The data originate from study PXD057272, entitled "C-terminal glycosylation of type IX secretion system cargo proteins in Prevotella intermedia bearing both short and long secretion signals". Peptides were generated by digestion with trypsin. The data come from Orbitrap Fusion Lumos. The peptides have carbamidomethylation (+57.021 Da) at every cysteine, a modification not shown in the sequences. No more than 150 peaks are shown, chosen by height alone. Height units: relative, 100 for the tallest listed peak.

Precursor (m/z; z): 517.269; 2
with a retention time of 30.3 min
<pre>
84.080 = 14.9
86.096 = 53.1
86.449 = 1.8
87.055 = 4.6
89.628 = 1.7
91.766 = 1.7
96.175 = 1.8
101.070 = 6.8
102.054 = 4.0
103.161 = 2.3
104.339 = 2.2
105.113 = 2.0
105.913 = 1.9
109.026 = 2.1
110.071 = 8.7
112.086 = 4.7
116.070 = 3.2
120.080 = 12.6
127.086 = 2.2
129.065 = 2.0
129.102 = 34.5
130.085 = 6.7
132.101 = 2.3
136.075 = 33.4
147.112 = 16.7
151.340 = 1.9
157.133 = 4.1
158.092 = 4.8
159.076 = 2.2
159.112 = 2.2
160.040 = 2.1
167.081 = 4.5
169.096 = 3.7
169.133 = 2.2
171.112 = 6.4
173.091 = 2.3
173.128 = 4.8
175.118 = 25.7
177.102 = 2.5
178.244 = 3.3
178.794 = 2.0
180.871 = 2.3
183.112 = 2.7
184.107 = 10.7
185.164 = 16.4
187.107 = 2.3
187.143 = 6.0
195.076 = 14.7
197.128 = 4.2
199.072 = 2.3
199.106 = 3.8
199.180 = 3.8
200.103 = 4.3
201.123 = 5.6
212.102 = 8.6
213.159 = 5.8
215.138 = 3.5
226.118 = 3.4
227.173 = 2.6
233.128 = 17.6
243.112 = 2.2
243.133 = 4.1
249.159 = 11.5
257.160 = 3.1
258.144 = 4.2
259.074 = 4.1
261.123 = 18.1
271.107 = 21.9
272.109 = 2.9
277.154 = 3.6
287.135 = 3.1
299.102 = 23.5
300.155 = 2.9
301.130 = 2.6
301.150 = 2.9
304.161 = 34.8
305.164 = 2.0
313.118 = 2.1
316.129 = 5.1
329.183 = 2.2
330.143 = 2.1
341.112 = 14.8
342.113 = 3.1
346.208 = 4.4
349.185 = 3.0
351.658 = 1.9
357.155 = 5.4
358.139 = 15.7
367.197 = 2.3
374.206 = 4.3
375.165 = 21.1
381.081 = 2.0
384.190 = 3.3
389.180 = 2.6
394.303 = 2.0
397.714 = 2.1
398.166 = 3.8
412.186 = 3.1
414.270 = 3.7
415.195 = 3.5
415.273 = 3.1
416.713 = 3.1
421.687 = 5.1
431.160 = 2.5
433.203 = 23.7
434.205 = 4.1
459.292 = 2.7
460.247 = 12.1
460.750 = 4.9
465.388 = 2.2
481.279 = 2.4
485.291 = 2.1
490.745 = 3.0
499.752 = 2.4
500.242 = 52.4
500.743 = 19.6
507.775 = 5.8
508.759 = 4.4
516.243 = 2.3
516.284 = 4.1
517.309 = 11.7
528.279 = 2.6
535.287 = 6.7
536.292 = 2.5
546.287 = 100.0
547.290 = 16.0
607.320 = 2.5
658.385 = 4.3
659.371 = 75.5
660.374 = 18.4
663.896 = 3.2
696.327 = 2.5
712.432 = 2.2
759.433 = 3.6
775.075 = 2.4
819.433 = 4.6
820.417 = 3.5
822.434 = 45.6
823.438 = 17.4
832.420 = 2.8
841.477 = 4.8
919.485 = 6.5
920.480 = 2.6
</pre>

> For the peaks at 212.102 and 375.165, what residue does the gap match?
The gap is 163.063, which matches tyrosine (Y), residue mass 163.063.

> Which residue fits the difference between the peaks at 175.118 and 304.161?
Subtraction gives 129.043, which matches the residue mass of glutamate (E) (129.043).

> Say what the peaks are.
86.096	imm(L/I)
87.055	a1
102.054	imm(E)
112.086	imm(R-NH3)
136.075	imm(Y)
158.092	y1-NH3
175.118	y1
184.107	a2
195.076	b2-NH3
199.180	int IL-CO
212.102	b2
215.138	int LE-CO
227.173	int IL
233.128	int PY-CO
243.133	int LE
249.159	int YI-CO
261.123	int PY
277.154	int YI
287.135	y2-NH3
304.161	y2
305.164	y2 13C
357.155	b3-H2O
358.139	b3-NH3
374.206	int PYI
375.165	b3
415.195	y3-H2O
433.203	y3
434.205	y3 13C
460.247	y7²⁺
460.750	y7²⁺ 13C
508.759	p-NH3²⁺
528.279	y4-H2O
546.287	y4
547.290	y4 13C
659.371	y5
660.374	y5 13C
822.434	y6
823.438	y6 13C
919.485	y7
920.480	y7 13C

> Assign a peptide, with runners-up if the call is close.
NPYILEER
Match confidence: 99%

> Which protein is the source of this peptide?
ATP-dependent Clp protease proteolytic subunit (clpP, A0A2M8M9X5), residues 31 to 38.

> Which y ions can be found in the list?
y1, y2, y3, y4, y5, y6 and y7.